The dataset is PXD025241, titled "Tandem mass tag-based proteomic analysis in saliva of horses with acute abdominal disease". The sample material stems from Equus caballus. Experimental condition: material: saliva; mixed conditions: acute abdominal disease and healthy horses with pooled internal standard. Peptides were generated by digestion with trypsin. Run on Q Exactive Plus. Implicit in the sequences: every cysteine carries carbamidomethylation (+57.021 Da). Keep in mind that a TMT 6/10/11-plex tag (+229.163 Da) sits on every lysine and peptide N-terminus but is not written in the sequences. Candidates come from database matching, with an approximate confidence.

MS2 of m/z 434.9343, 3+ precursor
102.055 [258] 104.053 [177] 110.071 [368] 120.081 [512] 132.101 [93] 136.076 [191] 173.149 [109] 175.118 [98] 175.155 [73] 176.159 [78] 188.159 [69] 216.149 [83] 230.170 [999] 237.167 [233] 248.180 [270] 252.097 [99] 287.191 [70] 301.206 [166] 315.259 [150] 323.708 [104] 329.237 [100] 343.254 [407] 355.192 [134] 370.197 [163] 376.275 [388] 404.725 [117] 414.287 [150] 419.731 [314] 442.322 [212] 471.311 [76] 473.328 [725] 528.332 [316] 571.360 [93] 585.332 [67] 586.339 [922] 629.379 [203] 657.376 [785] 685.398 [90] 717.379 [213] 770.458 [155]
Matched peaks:
376.275 y1 +K
473.328 y2 +P
237.167 y2^2
343.254 b1 +I
471.311 b2 +Q
586.339 b3 +D
717.379 b4 +M
315.259 a1
104.053 Imm-M
230.170 cleaved tag
Likeliest peptide: IQDMLPK
Posterior probability: 99%
Runners-up: none
Modified residues: only the fixed ones | Molecular formula: C53[13C]8H105N11[15N]2O15S | Source protein: Carbonic anhydrase (CA6, B7X749) | Position in protein: 199-205 | Species: Equus caballus | Neutral mass: 1301.781 Da | Termini: one end was not made by the enzyme | Residues whose order the peaks leave open: none